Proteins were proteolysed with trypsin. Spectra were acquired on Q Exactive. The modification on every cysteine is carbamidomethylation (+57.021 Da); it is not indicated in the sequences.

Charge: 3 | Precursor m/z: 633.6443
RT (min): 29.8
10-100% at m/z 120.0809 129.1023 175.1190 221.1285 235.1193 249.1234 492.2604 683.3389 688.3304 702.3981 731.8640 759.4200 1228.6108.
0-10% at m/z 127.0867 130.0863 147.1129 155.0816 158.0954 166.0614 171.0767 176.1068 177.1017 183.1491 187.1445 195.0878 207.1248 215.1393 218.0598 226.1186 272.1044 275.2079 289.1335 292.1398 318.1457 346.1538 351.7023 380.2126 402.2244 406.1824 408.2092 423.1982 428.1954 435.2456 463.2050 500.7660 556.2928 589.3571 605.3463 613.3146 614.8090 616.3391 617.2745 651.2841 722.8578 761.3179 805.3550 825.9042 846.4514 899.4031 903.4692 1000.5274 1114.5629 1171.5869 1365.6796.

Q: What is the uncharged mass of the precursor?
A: Neutral mass: 1897.911 Da; formula: (m/z − 1.00728) × 3.

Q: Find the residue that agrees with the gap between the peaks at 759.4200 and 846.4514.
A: The spacing comes out at 87.0314. That corresponds to serine (S), residue mass 87.0320.

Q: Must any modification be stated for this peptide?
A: No modifications to list.

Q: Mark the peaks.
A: 147.1129 (y1 +K), 275.2079 (y2 +K), 492.2604 (y4 +GC), 605.3463 (y5 +I), 702.3981 (y6 +P), 351.7023 (y6++), 759.4200 (y7 +G), 380.2126 (y7++), 846.4514 (y8 +S), 903.4692 (y9 +G), 1000.5274 (y10 +P), 500.7660 (y10++), 1114.5629 (y12 +GG), 1171.5869 (y13 +G), 1228.6108 (y14 +G), 614.8090 (y14++), 1365.6796 (y15 +H), 683.3389 (y15++), 731.8640 (y16++ +P), 825.9042 (y18++ +ST), 249.1234 (b2 +TF), 899.4031 (b10), 129.1023 (y1-H2O), 130.0863 (y1-NH3), 722.8578 (y16-H2O++), 318.1457 (b3-H2O), 221.1285 (a2), 127.0867 (int GP-CO), 155.0816 (int GP), 195.0878 (int HG), 207.1248 (int PH-CO), 218.0598 (int GC), 235.1193 (int PH), 289.1335 (int CK), 292.1398 (int PHG), 346.1538 (int GCK), 406.1824 (int PHGGG), 423.1982 (int STPH), 428.1954 (int PIGC), 463.2050 (int PHGGGG), 556.2928 (int PIGCK), 120.0809 (Imm-F)

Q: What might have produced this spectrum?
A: TFSTPHGGGGPGSGPIGCKK 99%

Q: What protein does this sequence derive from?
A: Probable glycine dehydrogenase (decarboxylating) subunit 2 (gcvPB, P62031), residues 265 to 284.

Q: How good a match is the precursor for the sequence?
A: Against the calculated m/z of 633.6441, the error is +0.3 ppm.

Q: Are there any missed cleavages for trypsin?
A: No cut occurred after K19, so the count is 1.